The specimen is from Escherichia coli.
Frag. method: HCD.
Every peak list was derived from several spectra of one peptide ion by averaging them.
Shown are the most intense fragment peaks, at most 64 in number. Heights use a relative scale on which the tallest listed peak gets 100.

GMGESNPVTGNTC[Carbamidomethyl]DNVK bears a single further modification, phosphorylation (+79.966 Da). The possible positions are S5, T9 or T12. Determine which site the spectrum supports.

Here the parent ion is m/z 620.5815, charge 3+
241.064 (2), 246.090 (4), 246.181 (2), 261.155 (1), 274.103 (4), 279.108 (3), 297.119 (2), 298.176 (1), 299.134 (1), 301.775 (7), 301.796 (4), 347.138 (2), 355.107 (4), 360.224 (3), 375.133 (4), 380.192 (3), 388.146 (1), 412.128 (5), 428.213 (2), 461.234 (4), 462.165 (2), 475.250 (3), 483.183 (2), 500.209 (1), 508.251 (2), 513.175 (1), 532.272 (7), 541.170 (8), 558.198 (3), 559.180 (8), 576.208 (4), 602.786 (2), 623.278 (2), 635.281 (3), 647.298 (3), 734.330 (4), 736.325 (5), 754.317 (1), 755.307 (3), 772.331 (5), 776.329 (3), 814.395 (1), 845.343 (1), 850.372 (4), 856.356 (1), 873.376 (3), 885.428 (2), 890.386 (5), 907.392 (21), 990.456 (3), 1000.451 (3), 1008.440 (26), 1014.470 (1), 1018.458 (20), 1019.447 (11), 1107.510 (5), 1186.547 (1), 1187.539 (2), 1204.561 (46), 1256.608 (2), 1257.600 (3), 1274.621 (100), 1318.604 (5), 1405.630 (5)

The modification is located at S5, i.e. GMGES[Phospho]NPVTGNTC[Carbamidomethyl]DNVK. Ion(s) y(9) at 1008.440, y(11) at 1204.561 and y(12) at 1318.604: match for S5, no match for T9. y(8) at 907.392, y(9) at 1008.440 and y(11) at 1204.561: consistent with S5, not with T12.

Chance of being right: 0.95
Lower-ranked matches: GMGESNPVT[Phospho]GNTC[Carbamidomethyl]DNVK (0.05)
Identified fragments, assuming the first:
- b(3), 246.090
- y(2), 246.181
- internal PVT, 298.176
- a(4), 347.138
- y(3), 360.224
- b(4), 375.133
- y(4), 475.250
- b(6)-H3PO4, 558.198
- y(11)++, 602.786
- y(5), 635.281
- y(6), 736.325
- b(8)-H3PO4, 754.317
- y(7), 850.372
- y(8), 907.392
- y(9), 1008.440
- y(10), 1107.510
- y(11)-H2O, 1186.547
- y(11)-NH3, 1187.539
- y(11), 1204.561
- y(12), 1318.604